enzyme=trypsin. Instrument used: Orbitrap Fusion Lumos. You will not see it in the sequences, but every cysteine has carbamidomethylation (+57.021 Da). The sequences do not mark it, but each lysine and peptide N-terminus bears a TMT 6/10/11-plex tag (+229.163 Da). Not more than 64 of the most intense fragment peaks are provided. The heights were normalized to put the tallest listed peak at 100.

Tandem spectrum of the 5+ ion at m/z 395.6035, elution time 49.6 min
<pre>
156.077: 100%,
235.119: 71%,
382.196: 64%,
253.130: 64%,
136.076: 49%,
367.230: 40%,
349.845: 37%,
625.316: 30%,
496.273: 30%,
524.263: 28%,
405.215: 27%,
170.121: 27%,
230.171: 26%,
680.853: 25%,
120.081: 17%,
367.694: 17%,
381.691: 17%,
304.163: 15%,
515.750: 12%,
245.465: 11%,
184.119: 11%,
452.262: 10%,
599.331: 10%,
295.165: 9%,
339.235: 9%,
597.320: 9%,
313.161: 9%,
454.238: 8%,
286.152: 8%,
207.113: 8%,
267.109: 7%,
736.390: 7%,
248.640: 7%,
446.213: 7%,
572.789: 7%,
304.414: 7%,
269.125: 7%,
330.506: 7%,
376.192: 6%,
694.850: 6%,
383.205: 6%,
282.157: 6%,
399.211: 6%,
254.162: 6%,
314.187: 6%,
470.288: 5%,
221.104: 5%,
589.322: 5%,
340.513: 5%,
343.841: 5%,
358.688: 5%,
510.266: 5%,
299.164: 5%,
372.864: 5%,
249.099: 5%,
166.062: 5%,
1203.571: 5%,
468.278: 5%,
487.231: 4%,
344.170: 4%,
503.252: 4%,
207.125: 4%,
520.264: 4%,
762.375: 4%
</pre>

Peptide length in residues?
Length: 14 residues.

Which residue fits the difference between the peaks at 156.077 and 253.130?
Peak-to-peak difference 97.053; matches proline (P), residue mass 97.053.

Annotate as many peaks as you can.
ion	m/z
y1 +H	156.077
y2 +P	253.130
y4 +AY	487.231
b1 +H	367.230
b1++	184.119
b2 +E	496.273
b2++	248.640
b3 +E	625.316
b3++	313.161
b4 +H	762.375
b4++	381.691
b5++ +E	446.213
b6++ +R	524.263
b6+++	349.845
b7++ +P	572.789
b7+++	382.196
b9++ +PF	694.850
y2-H2O	235.119
b6-NH3++	515.750
a1	339.235
a2	468.278
a3	597.320
int EH-H2O	249.099
int RP	254.162
int EH	267.109
int ER	286.152
int ERP	383.205
int HERP	520.264
imm F	120.081
imm Y	136.076
tag ion	230.171

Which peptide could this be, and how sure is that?
1. HEEHERPPFVAYPH [99%]

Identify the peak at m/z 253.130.
mz=253.130; ion=y2; description=the last 2 residues (PH), charge 1+